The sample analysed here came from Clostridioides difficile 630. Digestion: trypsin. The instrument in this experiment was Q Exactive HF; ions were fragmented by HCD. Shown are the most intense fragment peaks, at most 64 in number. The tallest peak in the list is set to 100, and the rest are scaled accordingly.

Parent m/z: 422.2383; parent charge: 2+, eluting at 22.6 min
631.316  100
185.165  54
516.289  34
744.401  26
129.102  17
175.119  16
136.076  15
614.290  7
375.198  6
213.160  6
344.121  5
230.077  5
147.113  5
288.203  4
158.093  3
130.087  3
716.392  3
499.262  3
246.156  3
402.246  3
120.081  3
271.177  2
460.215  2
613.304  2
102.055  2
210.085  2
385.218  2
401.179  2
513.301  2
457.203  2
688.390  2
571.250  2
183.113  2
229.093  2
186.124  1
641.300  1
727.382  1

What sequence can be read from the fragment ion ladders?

The 2+ precursor at m/z 422.2383 corresponds to a neutral mass of 842.462 Da.

Here is the y series, read from the C-terminus and starting from water plus a proton (19.018):
y1 175.119: +156.101 = R
y2 288.203: +113.084 = L/I
y3 402.246: +114.043 = N
y4 516.289: +114.043 = N
y5 631.316: +115.027 = D
y6 744.401: +113.085 = L/I
What remains between the final y ion and the whole peptide (MH+)? 99.07 = V

VIDNNLR is the matched peptide, and its calculated mass is 842.461 Da. These steps cannot tell L from I.

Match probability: 99%
Ion assignments:
y1	175.119
y2	288.203
y3	402.246
y4	516.289
y5	631.316
y6	744.401
b2	213.160
y1-17	158.093
y2-17	271.177
y3-17	385.218
y4-17	499.262
y5-18	613.304
y5-17	614.290
a2	185.165
int(NN)	229.093
int(DN)	230.077
int(DNN)	344.121
int(IDNN)	457.203